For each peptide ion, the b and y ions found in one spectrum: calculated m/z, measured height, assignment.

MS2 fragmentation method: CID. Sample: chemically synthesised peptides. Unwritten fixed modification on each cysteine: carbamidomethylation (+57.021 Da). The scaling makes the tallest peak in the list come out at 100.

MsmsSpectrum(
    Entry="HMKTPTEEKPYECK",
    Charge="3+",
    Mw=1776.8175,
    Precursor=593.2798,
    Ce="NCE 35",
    moz=[696.302, 696.350, 755.366, 541.745, 541.769, 736.348, 820.887, 825.392, 269.107, 307.143, 691.319, 640.795, 816.363, 477.721, 954.435, 413.200, 824.397, 953.440, 498.249, 348.655, 348.679, 1082.482, 1082.530, 1280.583, 397.202, 436.186, 599.249, 671.827, 199.104, 298.155, 1381.630, 300.128, 1183.530, 595.302, 1179.583, 249.628, 590.295, 1342.646, 592.269, 1471.689],
    abundance=[100.00, 100.00, 71.78, 64.89, 64.89, 61.52, 52.73, 30.13, 28.91, 28.47, 23.79, 21.03, 20.83, 17.37, 16.13, 9.78, 9.56, 6.76, 5.31, 4.89, 4.89, 4.66, 4.66, 4.21, 3.83, 3.78, 3.54, 2.73, 2.09, 0.87, 0.75, 0.69, 0.51, 0.25, 0.22, 0.21, 0.13, 0.10, 0.04, 0.04],
    assignment=["y5", "b6", "y12²⁺", "y8²⁺", "b9²⁺", "b12²⁺", "y13²⁺", "b7", "b2", "y2", "y11²⁺", "y10²⁺", "b13²⁺", "b8²⁺", "b8", "b7²⁺", "y6", "y7", "b4", "y5²⁺", "b6²⁺", "y8", "b9", "y10", "b3", "y3", "y4", "b11²⁺", "b3²⁺", "b5²⁺", "y11", "y4²⁺", "y9", "b5", "b10", "b4²⁺", "b10²⁺", "b11", "y9²⁺", "b12"]
)

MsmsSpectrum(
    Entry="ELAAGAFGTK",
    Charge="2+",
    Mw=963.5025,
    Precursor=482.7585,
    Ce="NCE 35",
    moz=[580.309, 452.250, 651.346, 361.695, 722.383, 305.182, 523.287, 243.134, 385.208, 314.171, 326.177, 147.113, 248.160, 418.237, 513.267, 818.404, 442.230, 660.335, 835.467, 717.357, 262.147],
    abundance=[100.00, 32.32, 25.85, 25.59, 22.02, 16.36, 12.73, 6.46, 3.29, 3.14, 2.77, 2.34, 2.16, 0.86, 0.64, 0.57, 0.43, 0.36, 0.20, 0.19, 0.07],
    assignment=["y6", "y4", "y7", "y8²⁺", "y8", "y3", "y5", "b2", "b4", "b3", "y7²⁺", "y1", "y2", "y9²⁺", "b6", "b9", "b5", "b7", "y9", "b8", "y5²⁺"]
)

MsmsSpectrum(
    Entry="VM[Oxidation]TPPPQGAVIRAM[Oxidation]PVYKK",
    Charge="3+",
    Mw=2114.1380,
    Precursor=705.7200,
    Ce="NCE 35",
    moz=[884.501, 935.024, 835.974, 348.159, 247.111, 787.448, 852.465, 634.392, 667.866, 632.348, 985.024, 542.264, 561.329, 639.317, 920.976, 537.340, 391.217, 895.434, 789.910, 994.503, 445.212, 438.271, 839.444, 1008.542, 1008.566, 824.397, 741.384, 767.376, 1263.688, 317.700, 275.208, 269.173, 781.428, 1121.650, 1107.587, 1220.718, 1481.760],
    abundance=[100.00, 87.60, 17.88, 13.13, 9.52, 6.73, 6.17, 3.94, 3.01, 2.97, 2.92, 2.27, 1.45, 1.23, 1.23, 1.18, 1.12, 1.09, 1.08, 1.07, 1.05, 1.03, 0.98, 0.95, 0.95, 0.81, 0.76, 0.76, 0.70, 0.67, 0.62, 0.60, 0.36, 0.22, 0.20, 0.17, 0.12],
    assignment=["y16²⁺", "y17²⁺", "y15²⁺", "b3", "b2", "y14²⁺", "y7", "y5", "b13²⁺", "b12²⁺", "b18²⁺", "b5", "y9²⁺", "b6", "b17²⁺", "y4", "y6²⁺", "b9", "b15²⁺", "b10", "b4", "y3", "b16²⁺", "y18²⁺", "y8", "b8", "b14²⁺", "b7", "b12", "y5²⁺", "y2", "y4²⁺", "y6", "y9", "b11", "y10", "b14"]
)

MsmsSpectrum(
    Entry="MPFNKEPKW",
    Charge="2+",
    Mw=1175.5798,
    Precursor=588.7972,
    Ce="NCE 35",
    moz=[486.752, 523.277, 430.245, 747.349, 972.497, 474.751, 205.097, 618.307, 801.425, 333.192, 1045.547, 948.494, 401.216, 844.402, 559.287, 376.169, 229.101, 490.212, 422.705, 687.382, 374.178, 344.195, 280.147],
    abundance=[100.00, 67.14, 39.50, 34.30, 26.56, 22.56, 21.51, 11.34, 11.20, 10.05, 9.63, 9.47, 8.89, 8.72, 7.56, 7.32, 4.44, 3.47, 3.22, 3.21, 2.13, 0.75, 0.22],
    assignment=["b8²⁺", "y8²⁺", "y3", "b6", "b8", "y7²⁺", "y1", "b5", "y6", "y2", "y8", "y7", "y6²⁺", "b7", "y4", "b3", "b2", "b4", "b7²⁺", "y5", "b6²⁺", "y5²⁺", "y4²⁺"]
)